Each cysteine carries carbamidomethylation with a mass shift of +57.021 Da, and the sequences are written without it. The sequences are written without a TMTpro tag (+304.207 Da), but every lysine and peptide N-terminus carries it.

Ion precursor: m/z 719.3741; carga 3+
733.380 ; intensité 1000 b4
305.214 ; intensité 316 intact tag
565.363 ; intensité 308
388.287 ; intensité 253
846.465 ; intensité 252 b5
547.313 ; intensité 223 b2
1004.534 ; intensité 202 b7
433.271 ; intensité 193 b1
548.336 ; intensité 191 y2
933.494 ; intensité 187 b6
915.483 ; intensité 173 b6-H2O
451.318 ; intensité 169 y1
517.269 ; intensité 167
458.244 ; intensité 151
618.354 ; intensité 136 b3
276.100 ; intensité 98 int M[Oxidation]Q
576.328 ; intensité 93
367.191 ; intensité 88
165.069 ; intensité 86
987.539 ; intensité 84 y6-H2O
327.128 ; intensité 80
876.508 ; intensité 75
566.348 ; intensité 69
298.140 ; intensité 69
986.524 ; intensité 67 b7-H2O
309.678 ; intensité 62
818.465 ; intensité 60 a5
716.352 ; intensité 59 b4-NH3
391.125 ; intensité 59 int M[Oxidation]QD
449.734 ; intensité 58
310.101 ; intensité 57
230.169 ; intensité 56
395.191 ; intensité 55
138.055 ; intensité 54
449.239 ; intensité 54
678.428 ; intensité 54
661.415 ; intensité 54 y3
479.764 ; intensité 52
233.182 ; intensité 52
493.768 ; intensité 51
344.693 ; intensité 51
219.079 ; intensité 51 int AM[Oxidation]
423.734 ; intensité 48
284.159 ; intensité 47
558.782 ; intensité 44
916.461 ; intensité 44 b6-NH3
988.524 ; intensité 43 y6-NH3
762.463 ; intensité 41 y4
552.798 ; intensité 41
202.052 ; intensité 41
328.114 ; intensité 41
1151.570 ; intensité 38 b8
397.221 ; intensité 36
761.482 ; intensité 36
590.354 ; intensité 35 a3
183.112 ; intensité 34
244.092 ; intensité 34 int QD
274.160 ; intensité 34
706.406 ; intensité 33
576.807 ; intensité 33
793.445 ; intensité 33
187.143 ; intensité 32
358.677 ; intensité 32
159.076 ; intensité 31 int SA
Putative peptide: QNADISAM[Oxidation]QDTIN[Ammonia-loss]K
Estimated probability: 0.50
Alternatives: QNADISAM[Oxidation]Q[Ammonia-loss]DTINK - 0.15
Measured neutral mass: 2155.100 Da

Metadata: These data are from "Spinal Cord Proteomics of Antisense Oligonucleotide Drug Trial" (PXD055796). The sample analysed here came from Homo sapiens. Experimental condition: run type: fraction series; material: spinal cord tissue; extract: high-pH reversed-phase peptide fraction; fraction: 62. The digest was prepared with trypsin. Acquired on Orbitrap Astral with HCD.